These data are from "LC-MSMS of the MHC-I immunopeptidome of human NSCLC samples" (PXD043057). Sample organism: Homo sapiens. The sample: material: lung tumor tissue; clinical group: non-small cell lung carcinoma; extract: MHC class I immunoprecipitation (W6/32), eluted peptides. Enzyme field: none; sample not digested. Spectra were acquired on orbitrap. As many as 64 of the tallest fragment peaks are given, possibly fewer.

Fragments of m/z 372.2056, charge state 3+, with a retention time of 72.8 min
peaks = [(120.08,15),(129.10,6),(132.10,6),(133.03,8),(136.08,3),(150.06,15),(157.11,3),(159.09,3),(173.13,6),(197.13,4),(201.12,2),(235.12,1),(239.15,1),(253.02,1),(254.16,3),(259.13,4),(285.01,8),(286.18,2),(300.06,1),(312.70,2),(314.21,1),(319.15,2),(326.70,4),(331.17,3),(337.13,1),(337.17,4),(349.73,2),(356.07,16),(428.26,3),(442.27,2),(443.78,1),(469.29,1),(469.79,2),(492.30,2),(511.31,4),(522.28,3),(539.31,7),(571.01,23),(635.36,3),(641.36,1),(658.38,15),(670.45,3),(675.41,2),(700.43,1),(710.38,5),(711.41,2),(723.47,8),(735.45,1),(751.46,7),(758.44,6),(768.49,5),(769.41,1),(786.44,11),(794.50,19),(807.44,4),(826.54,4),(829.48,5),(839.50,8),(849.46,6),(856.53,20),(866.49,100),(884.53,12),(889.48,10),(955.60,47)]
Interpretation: RPRELVDVM (prob. 0.99)
PTMs: none
Matched intensity: 34%
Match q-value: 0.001
Protein's organism: Homo sapiens
Precursor neutral mass: 1113.595 Da
Order not fixed by the main ion series: R1-P2, R3-E4
Fragment annotation:
m/z 150.06: y1
m/z 254.16: b2
m/z 326.70: b5++
m/z 511.31: a4
m/z 522.28: b4-NH3
m/z 539.31: b4
m/z 635.36: b5-NH3
m/z 710.38: int PRELVD
m/z 723.47: a6
m/z 751.46: b6
m/z 849.46: b7-NH3
m/z 866.49: b7